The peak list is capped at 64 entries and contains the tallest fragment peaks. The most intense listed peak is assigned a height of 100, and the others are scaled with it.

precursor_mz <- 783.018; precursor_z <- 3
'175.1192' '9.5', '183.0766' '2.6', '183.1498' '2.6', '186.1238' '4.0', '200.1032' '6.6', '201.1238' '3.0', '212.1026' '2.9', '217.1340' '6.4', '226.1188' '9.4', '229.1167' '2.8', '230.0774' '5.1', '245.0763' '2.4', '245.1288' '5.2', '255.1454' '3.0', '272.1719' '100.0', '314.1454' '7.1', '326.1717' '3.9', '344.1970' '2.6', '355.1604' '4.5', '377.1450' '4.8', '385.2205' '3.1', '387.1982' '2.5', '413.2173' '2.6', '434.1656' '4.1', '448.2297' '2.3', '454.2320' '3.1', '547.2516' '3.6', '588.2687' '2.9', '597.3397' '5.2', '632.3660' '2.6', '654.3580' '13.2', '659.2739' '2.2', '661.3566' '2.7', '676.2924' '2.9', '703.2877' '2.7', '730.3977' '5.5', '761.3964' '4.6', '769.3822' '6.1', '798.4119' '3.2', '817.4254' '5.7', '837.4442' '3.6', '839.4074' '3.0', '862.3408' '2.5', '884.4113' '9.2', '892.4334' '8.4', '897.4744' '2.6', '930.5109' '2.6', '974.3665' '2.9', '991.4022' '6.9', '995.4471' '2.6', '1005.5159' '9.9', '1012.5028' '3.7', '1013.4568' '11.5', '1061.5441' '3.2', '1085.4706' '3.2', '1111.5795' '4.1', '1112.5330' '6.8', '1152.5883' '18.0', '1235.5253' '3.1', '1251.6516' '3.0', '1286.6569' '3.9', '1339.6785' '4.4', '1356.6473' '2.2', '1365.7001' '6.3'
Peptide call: NDFGLEADEPFVEDDGPLDPR
Est. probability: 0.99
Molecular formula: C102H147N25O39; Explained intensity: 60%; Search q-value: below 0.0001; Order taken from the database: N1-D2, A7-E9, P10-F11, P17-L18
Peak assignments: y1 175.1192; internal-VE-CO 201.1238; internal-PF-CO 217.1340; internal-VE 229.1167; b2 230.0774; internal-DE 245.0763; internal-PF 245.1288; y2-NH3 255.1454; y2 272.1719; internal-PLD 326.1717; internal-PFV 344.1970; b3 377.1450; y3 387.1982; b4 434.1656; b5 547.2516; internal-PFVED 588.2687; y5 597.3397; y6 654.3580; b6-NH3 659.2739; b6 676.2924; y7 769.3822; y8 884.4113; b9-NH3 974.3665; b9 991.4022; y9-H2O 995.4471; y9 1013.4568; y10 1112.5330; b11 1235.5253; y12 1356.6473

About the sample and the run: Species of origin: Maribacter sp. MAR_2009_72. Digestion of the proteins employed trypsin. Instrument = Q Exactive HF; fragmentation = HCD.